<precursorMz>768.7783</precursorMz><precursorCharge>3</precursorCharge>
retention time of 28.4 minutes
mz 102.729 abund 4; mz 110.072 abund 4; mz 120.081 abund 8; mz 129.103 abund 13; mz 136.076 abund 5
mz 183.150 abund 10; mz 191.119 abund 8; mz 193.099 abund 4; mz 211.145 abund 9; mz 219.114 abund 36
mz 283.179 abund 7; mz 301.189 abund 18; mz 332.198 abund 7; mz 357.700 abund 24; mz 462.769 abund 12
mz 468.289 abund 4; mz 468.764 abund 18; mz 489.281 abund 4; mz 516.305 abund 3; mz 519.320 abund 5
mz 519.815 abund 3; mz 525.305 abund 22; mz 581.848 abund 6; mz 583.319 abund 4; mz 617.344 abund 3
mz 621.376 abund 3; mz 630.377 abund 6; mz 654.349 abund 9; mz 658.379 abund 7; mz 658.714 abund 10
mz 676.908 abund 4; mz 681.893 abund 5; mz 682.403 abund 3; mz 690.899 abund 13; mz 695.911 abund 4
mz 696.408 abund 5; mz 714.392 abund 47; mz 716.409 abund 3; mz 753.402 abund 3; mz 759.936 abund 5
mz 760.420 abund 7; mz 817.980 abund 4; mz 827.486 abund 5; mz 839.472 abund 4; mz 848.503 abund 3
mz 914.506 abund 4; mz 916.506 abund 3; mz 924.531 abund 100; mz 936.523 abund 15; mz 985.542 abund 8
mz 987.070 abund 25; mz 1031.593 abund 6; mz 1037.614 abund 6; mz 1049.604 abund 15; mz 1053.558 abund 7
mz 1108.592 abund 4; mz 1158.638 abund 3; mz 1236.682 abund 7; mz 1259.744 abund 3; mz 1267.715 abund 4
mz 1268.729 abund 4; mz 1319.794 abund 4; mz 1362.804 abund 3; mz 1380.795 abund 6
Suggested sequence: FALPLEKDAPGKIPLPQGVSAR [90%]
Mods: none
Chemical formula: C106H174N28O29
Intensity explained: 64%
Bonds covered: 10 of 21
Measured neutral mass: 2303.313 Da
Interpreted peaks: immonium F at 120.081, LP-CO internal at 183.150, a2 at 191.119, LP internal at 211.145, b2 at 219.114, PGK internal at 283.179, b3 at 332.198, y7^2 at 357.700, y9^2 at 462.769, y5 at 489.281, y6 at 617.344, PLEKDA internal at 654.349, y19^3 at 658.379, y19^3 iso1 at 658.714, b13-H2O^2 at 681.893, b13^2 at 690.899, y14^2 at 695.911, y14^2 iso1 at 696.408, y7 at 714.392, y8 at 827.486, b8 at 914.506, y9 at 924.531, b9 at 985.542, y19^2 at 987.070, y10 at 1037.614, b12 at 1267.715, b12 iso1 at 1268.729, y13 at 1319.794, b13 at 1380.795

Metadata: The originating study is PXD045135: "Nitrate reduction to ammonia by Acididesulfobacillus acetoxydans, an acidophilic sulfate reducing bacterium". Sample from Acididesulfobacillus acetoxydans. The sample: strain: DSM 29876; material: cells; medium: anoxic basal medium with glycerol and yeast extract; time: mid-exponential phase; treatment: sulfate as electron acceptor (20 mM sulfate). Protein cleavage by trypsin. The instrument in this experiment was Orbitrap Exploris 480; ions were fragmented by HCD.